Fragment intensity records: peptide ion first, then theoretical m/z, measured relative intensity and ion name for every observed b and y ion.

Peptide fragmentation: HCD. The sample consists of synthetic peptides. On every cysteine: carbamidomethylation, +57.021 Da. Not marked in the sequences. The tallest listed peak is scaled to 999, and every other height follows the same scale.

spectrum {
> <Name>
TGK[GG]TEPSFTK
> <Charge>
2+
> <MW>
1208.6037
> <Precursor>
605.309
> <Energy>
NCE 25
m/z (Th)|Height|label
147.113|80|y1
159.076|30|b2
248.160|140|y2
395.229|60|y3
401.214|659|b3
482.261|40|y4
502.262|130|b4
526.275|649|y8²⁺
554.785|250|y9²⁺
579.314|649|y5
631.305|270|b5
708.356|260|y6
728.357|10|b6
809.404|999|y7
815.389|30|b7
962.458|90|b8
1051.542|50|y8
1063.505|80|b9
1108.563|20|y9
}

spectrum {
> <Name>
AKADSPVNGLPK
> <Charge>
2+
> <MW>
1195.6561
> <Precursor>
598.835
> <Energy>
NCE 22
m/z (Th)|Height|label
147.113|20|y1
200.139|849|b2
244.166|689|y2
271.176|150|b3
357.250|10|y3
386.203|350|b4
414.271|40|y4
420.714|10|b9²⁺
473.235|160|b5
477.256|20|b10²⁺
499.269|10|y10²⁺
525.783|20|b11²⁺
528.314|40|y5
563.317|280|y11²⁺
627.382|10|y6
669.357|30|b7
724.435|310|y7
783.400|20|b8
811.467|300|y8
840.421|20|b9
926.494|270|y9
953.505|360|b10
997.531|999|y10
}

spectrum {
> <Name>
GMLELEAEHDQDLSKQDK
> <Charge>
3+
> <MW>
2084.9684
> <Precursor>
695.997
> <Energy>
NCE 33
m/z (Th)|Height|label
147.113|170|y1
189.069|569|b2
262.140|220|y2
302.153|320|b3
390.198|230|y3
431.196|140|b4
518.293|130|y4
605.325|200|y5
607.294|360|y10²⁺
671.815|130|y11²⁺
707.334|430|y12²⁺
718.409|260|y6
771.855|480|y13²⁺
828.397|999|y14²⁺
833.436|100|y7
892.919|669|y15²⁺
949.461|450|y16²⁺
961.495|160|y8
1076.522|290|y9
1213.581|200|y10
1342.623|60|y11
1413.661|90|y12
}

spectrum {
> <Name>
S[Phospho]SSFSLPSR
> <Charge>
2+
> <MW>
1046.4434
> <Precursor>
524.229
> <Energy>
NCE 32
m/z (Th)|Height|label
175.119|130|y1
255.038|150|b2
262.151|40|y2
280.164|10|y5²⁺
342.070|220|b3
359.204|739|y3
472.288|290|y4
559.320|959|y5
706.388|999|y6
793.420|100|y7
}

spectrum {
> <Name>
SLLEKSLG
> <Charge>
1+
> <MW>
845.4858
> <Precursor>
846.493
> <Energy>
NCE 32
m/z (Th)|Height|label
201.123|967|b2
314.207|999|b3
404.250|956|y4
443.250|612|b4
533.293|279|y5
571.345|344|b5
646.377|150|y6
658.377|859|b6
771.461|226|b7
}

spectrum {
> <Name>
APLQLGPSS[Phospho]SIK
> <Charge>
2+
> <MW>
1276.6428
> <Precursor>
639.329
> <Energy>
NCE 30
m/z (Th)|Height|label
147.113|999|y1
169.097|519|b2
282.181|290|b3
347.229|160|y3
410.240|779|b4
523.324|639|b5
603.810|480|y11²⁺
698.312|230|y6
755.333|809|y7
868.418|669|y8
1109.560|250|y10
}

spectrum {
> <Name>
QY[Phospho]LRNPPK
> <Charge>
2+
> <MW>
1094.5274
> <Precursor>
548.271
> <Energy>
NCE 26
m/z (Th)|Height|label
147.113|30|y1
244.166|350|y2
341.218|999|y3
372.096|290|b2
378.165|100|b5²⁺
426.692|170|b6²⁺
455.261|120|y4
475.218|270|b7²⁺
484.242|120|y7²⁺
485.180|50|b3
611.362|160|y5
641.281|80|b4
724.446|410|y6
755.324|529|b5
852.376|110|b6
949.429|40|b7
967.476|120|y7
}

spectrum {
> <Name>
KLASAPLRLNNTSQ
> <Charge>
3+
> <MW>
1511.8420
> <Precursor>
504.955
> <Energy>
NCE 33
m/z (Th)|Height|label
147.076|999|y1
234.108|90|y2
242.186|30|b2
313.223|20|b3
400.255|10|b4
419.269|20|b8²⁺
471.293|60|b5
475.811|10|b9²⁺
532.832|60|b10²⁺
589.854|80|b11²⁺
640.378|60|b12²⁺
683.894|50|b13²⁺
}

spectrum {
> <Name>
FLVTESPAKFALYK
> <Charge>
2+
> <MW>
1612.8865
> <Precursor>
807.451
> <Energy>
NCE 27
m/z (Th)|Height|label
147.113|200|y1
261.160|919|b2
310.176|350|y2
360.228|210|b3
423.260|120|y3
461.276|110|b4
494.297|70|y4
512.795|90|y9²⁺
590.318|110|b5
627.840|490|y11²⁺
641.366|100|y5
677.374|999|y12²⁺
733.916|140|y13²⁺
937.551|549|y8
1024.583|609|y9
1120.604|30|b10
1153.625|280|y10
1191.641|130|b11
1254.673|689|y11
1304.725|220|b12
1353.741|260|y12
1467.788|30|b13
}

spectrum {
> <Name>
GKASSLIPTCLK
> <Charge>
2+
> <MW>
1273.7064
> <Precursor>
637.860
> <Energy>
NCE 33
m/z (Th)|Height|label
147.113|30|y1
186.124|290|b2
257.161|120|b3
260.197|40|y2
344.193|50|b4
420.228|80|y3
431.225|30|b5
521.275|40|y4
544.309|60|b6
545.302|10|y10²⁺
609.350|30|y11²⁺
618.328|999|y5
657.393|130|b7
731.412|210|y6
844.496|90|y7
931.528|130|y8
1015.524|20|b10
1018.560|220|y9
1089.597|270|y10
}

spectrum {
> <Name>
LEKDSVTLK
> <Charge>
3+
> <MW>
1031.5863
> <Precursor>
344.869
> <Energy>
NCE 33
m/z (Th)|Height|label
147.113|999|y1
181.126|10|y3²⁺
243.134|80|b2
260.197|440|y2
287.148|20|b5²⁺
361.245|539|y3
371.229|20|b3
395.737|40|y7²⁺
460.313|80|y4
486.256|70|b4
547.345|140|y5
573.288|80|b5
662.372|390|y6
672.356|30|b6
790.467|20|y7
}